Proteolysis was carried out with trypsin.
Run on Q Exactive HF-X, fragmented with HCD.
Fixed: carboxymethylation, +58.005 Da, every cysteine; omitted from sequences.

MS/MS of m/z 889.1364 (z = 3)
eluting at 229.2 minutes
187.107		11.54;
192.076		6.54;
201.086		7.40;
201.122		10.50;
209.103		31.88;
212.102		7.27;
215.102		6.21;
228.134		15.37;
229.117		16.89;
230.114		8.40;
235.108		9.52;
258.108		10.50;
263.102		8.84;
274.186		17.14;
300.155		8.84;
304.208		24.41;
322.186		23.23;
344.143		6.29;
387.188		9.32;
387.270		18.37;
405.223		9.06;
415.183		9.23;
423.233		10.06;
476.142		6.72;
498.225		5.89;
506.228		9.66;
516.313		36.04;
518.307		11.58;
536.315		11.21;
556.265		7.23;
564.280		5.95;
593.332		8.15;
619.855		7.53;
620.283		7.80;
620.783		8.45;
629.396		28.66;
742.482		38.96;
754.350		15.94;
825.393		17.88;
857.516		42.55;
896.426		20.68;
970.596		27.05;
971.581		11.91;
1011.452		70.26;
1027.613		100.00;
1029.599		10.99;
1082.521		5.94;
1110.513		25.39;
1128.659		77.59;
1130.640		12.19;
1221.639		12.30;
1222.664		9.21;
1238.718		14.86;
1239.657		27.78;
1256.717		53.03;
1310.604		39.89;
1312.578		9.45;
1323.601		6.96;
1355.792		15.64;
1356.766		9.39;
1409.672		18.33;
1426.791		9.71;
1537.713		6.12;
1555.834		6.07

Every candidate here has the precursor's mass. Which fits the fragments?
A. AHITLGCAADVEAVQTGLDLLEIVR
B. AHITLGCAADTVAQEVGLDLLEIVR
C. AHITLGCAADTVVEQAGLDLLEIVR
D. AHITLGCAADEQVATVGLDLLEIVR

Answer: A

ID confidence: near certain
Peak labels: 187.107: int(DV-CO), 201.086: int(EA), 201.122: int(VE-CO), 209.103: b2, 212.102: int(QT-H2O), 215.102: int(DV), 228.134: int(VQ), 229.117: int(VE), 230.114: int(QT), 258.108: int(AAD), 274.186: y2, 300.155: int(VEA), 322.186: b3, 344.143: int(DVE), 387.188: int(TGLD), 387.270: y3, 405.223: b4-H2O, 415.183: int(ADVE), 423.233: b4, 506.228: b10^2+, 516.313: y4, 518.307: b5-H2O, 536.315: b5, 593.332: b6, 619.855: y11-H2O^2+, 620.283: b12^2+, 620.783: b12^2+ M+1, 629.396: y5, 742.482: y6, 754.350: b7, 825.393: b8, 857.516: y7, 896.426: b9, 970.596: y8, 1011.452: b10, 1027.613: y9, 1082.521: a11, 1110.513: b11, 1128.659: y10, 1238.718: y11-H2O, 1256.717: y11, 1310.604: b13, 1355.792: y12, 1409.672: b14, 1537.713: b15